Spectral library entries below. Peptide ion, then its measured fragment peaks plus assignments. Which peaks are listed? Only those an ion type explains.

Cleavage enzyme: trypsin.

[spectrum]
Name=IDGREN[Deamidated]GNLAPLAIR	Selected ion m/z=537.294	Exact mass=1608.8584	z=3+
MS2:
175.119,15 <y1>
201.123,15 <a2>
229.118,4 <b2>
282.180,5 <LAP internal>
285.191,19 <y5++>
359.239,15 <y3>
472.324,11 <y4>
569.376,100 <y5>
640.412,15 <y6>
686.311,4 <b6>
857.373,42 <b8>
924.562,4 <y9>
1041.492,4 <b10>
ID confidence: 0.95

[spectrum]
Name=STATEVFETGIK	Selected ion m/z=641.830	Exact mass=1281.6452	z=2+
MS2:
120.081,11 <Imm-F>
129.102,23 <y1-H2O>
130.086,10 <y1-NH3>
145.097,9 <TA-CO internal>
147.113,12 <y1>
155.081,10 <TA-H2O internal>
159.076,8 <TG internal>
161.092,42 <a2>
171.076,84 <b2-H2O>
173.092,12 <TA internal>
189.086,56 <b2>
231.098,7 <TE internal>
242.113,61 <b3-H2O>
249.123,7 <FE-CO internal>
260.196,8 <y2>
277.118,10 <FE internal>
317.217,9 <y3>
361.171,9 <b4>
418.265,58 <y4>
472.203,8 <b5-H2O>
529.295,8 <y5-H2O>
547.308,31 <y5>
694.376,100 <y6>
793.444,84 <y7>
922.484,73 <y8>
1023.531,68 <y9>
1076.562,13 <y10-H2O>
1094.576,52 <y10>
ID confidence: 0.99

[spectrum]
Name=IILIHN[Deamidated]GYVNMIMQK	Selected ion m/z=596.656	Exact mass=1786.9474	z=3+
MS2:
104.053,16 <Imm-M>
110.071,42 <Imm-H>
129.102,21 <y1-H2O>
130.086,12 <y1-NH3>
136.076,27 <Imm-Y>
147.113,22 <y1>
199.180,100 <a2>
227.175,37 <b2>
246.090,7 <NM internal>
251.150,15 <IH internal>
253.092,9 <HN[Deamidated] internal>
257.161,19 <y2-H2O>
258.145,30 <y2-NH3>
260.106,17 <MQ internal>
275.171,20 <y2>
340.259,4 <b3>
359.174,14 <NMI internal>
364.232,17 <LIH internal>
366.177,3 <IHN[Deamidated] internal>
406.211,45 <y3>
473.176,9 <HN[Deamidated]GY internal>
479.261,4 <LIHN[Deamidated] internal>
519.296,23 <y4>
650.332,15 <y5>
659.804,13 <y11-NH3++>
668.313,34 <y11++>
724.849,4 <y12++>
762.448,5 <b7>
764.376,29 <y6>
812.423,4 <b14-H2O++>
863.445,8 <y7>
897.519,11 <a8>
925.510,24 <b8>
1083.529,16 <y9>
1138.624,4 <b10>
1139.628,4 <b10 13C>
1198.554,22 <y10>
ID confidence: 0.99

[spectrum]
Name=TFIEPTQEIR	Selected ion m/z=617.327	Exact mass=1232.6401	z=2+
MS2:
101.071,2 <Imm-Q>
120.081,9 <Imm-F>
175.119,11 <y1>
215.138,10 <IE-CO internal>
221.128,86 <a2>
230.113,2 <TQ internal>
233.164,4 <FI-CO internal>
243.133,7 <IE internal>
249.123,53 <b2>
261.159,2 <FI internal>
288.202,9 <y2>
362.205,8 <b3>
372.205,14 <y6++>
417.246,2 <y3>
456.206,2 <EPTQ internal>
491.249,2 <b4>
545.301,4 <y4>
646.351,8 <y5>
725.393,2 <y6-H2O>
726.380,2 <y6-NH3>
743.402,100 <y6>
854.432,8 <y7-H2O>
872.444,42 <y7>
985.529,46 <y8>
ID confidence: 0.99